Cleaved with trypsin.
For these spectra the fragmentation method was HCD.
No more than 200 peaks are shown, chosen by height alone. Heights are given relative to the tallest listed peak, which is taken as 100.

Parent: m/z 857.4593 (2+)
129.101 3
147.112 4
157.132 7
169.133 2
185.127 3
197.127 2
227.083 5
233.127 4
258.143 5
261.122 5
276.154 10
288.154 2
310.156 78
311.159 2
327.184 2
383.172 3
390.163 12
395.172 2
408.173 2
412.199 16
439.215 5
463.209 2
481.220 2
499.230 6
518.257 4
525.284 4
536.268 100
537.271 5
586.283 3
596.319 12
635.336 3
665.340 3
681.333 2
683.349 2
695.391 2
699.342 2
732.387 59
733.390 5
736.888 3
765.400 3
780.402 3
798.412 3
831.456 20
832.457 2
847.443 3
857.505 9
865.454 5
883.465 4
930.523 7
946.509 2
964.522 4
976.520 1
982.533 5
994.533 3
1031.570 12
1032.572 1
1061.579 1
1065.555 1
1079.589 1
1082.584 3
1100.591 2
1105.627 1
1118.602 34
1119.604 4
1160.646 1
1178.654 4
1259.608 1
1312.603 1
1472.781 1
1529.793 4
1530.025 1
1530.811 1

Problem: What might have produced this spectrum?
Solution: ALGK[Biotin]STVVPVPYEK, probability 90%

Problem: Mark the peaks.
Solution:
  536.268 y4
  732.387 y6
  1118.602 y10
  831.456 y7
  412.199 int GK[Biotin]
  1031.570 y9
  596.319 b4
  390.163 int PYE
  276.154 y2
  157.132 a2
  930.523 y8
  499.230 int GK[Biotin]S
  537.271 y4 M+1
  865.454 b7-H2O
  439.215 y3
  733.390 y6 M+1
  261.122 int PY
  258.143 y2-H2O
  982.533 b8
  525.284 int LGK[Biotin]
  147.112 y1
  964.522 b8-H2O
  883.465 b7
  233.127 int PY-CO
  1529.793 y12
  1178.654 b10
  1119.604 y10 M+1
  518.257 y4-H2O
  736.888 y11²⁺
  635.336 y5
  586.283 int PVPYE
  765.400 y12²⁺
  129.101 y1-H2O
  185.127 b2
  665.340 b5-H2O
  197.127 int VP
  683.349 b5
  481.220 int GK[Biotin]S-H2O
  1100.591 y10-H2O
  169.133 int VP-CO
  832.457 y7 M+1
  288.154 int STV
  1160.646 b10-H2O
  1032.572 y9 M+1
  1079.589 b9
  1061.579 b9-H2O
  1472.781 y11

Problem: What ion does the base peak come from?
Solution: Peak m/z 536.268 -> y4: the last 4 residues (PYEK), charge 1+.

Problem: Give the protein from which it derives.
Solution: General transcription factor II-I (GTF2I, P78347), residues 127 to 140.